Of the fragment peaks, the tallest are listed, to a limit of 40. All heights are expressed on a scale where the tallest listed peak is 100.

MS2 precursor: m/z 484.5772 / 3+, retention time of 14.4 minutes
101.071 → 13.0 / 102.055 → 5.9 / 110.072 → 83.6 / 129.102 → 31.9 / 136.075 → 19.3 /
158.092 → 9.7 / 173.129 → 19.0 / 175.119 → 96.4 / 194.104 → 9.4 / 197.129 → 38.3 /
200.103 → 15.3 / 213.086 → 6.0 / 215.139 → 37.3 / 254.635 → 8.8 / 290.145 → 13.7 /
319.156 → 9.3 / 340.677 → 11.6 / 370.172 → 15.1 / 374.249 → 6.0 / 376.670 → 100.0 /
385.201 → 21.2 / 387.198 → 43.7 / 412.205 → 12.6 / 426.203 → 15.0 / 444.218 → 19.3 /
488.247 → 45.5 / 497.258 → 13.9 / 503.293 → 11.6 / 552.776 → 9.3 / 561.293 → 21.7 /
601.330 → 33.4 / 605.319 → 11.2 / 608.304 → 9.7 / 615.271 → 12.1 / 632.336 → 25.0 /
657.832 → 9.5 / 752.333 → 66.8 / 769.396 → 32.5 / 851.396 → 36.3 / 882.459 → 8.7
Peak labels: y1 +R at 175.119 | y2 +D at 290.145 | y3 +P at 387.198 | y3²⁺ at 194.104 | y4 +T at 488.247 | y5 +I at 601.330 | y10²⁺ at 608.304 | y11²⁺ +V at 657.832 | b4²⁺ at 254.635 | b5²⁺ +E at 319.156 | b6 +D at 752.333 | b6²⁺ at 376.670 | b7 +V at 851.396 | b7²⁺ at 426.203 | y1-NH3 at 158.092 | y3-NH3 at 370.172 | internal-IT-H2O at 197.129 | internal-PD at 213.086 | internal-IT at 215.139 | imm E at 102.055 | imm H at 110.072
Sequences that fit:
1. HVRDEDVITPDR - good, 90%
Modifications: none
Formula: C60H98N20O22
Calculated monoisotopic mass: 1450.7165 Da
Mass error: -4.6 ppm
Species: Phaeodactylum tricornutum
Order not fixed by the main ion series: R3-D4

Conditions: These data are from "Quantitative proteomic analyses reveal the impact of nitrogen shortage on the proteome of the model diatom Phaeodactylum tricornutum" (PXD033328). Species: Phaeodactylum tricornutum. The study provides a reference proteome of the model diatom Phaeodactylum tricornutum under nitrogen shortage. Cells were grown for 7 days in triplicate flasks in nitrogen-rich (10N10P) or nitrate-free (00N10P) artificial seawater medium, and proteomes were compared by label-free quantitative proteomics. Digested with trypsin. Instrument = Q Exactive HF; fragmentation = HCD.